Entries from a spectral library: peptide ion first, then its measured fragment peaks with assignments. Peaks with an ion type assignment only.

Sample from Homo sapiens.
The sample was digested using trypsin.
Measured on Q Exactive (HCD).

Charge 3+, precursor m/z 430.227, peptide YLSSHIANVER
	102.055	94 <Imm-E>
	110.071	556 <Imm-H>
	136.075	999 <Imm-Y>
	175.118	120 <y1>
	223.154	79 <internal HI-CO>
	225.097	59 <internal SH>
	249.158	242 <a2>
	251.148	84 <internal HI>
	294.118	48 <internal SSH-H2O>
	304.160	36 <y2>
	312.129	151 <internal SSH>
	419.728	179 <y7++>
	425.211	47 <internal LSSH>
	506.761	116 <y9++>
	517.273	90 <y4>
	563.300	68 <y10++>
	588.308	407 <y5>
	701.390	262 <y6>
	838.441	33 <y7>
Match confidence: 0.99

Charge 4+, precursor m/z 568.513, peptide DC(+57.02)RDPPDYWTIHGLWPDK
	159.091	365 <Imm-W>
	185.091	36 <internal DP-CO>
	213.085	261 <internal DP>
	262.137	124 <y2>
	272.133	32 <internal RD>
	274.098	296 <b4++>
	308.171	109 <internal IHG>
	310.139	97 <internal DPP>
	322.624	152 <b5++>
	341.181	77 <y3-H2O>
	359.190	640 <y3>
	371.151	59 <b6++>
	376.148	68 <internal PDY>
	426.720	170 <y7++>
	432.163	358 <b3>
	494.249	132 <internal HGLW>
	529.174	131 <b4-H2O>
	533.785	148 <y9++>
	545.269	159 <y4>
	547.190	999 <b4>
	626.825	164 <y10++>
	644.242	395 <b5>
	715.373	289 <y6>
	741.298	85 <b6>
	765.869	58 <y12++>
	852.434	352 <y7>
	856.321	234 <b7>
	965.519	121 <y8>
	1019.375	51 <b8>
	1066.559	167 <y9>
Match confidence: 0.99